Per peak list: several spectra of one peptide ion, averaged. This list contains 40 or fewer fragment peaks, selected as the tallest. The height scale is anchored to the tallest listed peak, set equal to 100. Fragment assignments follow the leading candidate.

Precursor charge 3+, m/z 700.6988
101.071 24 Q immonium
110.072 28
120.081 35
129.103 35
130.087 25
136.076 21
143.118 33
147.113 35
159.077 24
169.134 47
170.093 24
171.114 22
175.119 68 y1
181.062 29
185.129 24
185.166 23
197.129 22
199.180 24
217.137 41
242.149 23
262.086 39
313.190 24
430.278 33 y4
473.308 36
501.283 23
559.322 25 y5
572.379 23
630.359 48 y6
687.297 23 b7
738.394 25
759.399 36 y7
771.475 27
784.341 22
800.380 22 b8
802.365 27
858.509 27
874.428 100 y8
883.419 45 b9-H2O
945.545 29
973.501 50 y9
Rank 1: VN[+0.9840]GQTGELTLLVDEAELAAR
Posterior probability: 0.90
Modified residues: deamidation on N2
Molecular formula: C89H150N24O34
Calculated mass: 2099.0746 Da
Matched intensity: 37%
Source protein: Phosphogluconate dehydratase (edd, P0ADF6)
Residues: 546-565

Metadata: Organism(s): Escherichia coli. The peptide ions were fragmented by HCD.